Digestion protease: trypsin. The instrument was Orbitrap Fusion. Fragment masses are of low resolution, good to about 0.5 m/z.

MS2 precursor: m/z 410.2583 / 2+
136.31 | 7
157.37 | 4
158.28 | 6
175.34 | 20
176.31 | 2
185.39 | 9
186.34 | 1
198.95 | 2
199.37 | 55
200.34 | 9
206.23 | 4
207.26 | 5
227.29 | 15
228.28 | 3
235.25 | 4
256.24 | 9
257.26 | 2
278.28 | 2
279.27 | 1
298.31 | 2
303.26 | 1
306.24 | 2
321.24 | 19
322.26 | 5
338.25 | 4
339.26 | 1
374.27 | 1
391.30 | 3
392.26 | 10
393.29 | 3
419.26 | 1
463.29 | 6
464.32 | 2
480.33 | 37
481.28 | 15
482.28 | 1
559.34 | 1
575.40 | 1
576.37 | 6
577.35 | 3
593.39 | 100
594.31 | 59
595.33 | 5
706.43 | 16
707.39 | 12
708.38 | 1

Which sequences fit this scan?
IIIAAYR (prob. 0.99)

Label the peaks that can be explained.
593.39: y5, 199.37: a2, 480.33: y4, 175.34: y1, 321.24: y2-NH3, 706.43: y6, 481.28: y4 M+1, 227.29: b2, 392.26: y3-NH3, 576.37: y5-NH3, 463.29: y4-NH3, 338.25: y2, 577.35: y5-NH3 M+1, 391.30: y3-H2O

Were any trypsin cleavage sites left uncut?
Zero.

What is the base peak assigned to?
Ion y5 is the peak at m/z 593.39: the last 5 residues (IAAYR), charge 1+.

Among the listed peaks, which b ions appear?
b2.

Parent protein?
Phycobiliprotein ApcE (Tery_2209, Q112Y6), residues 555 to 561.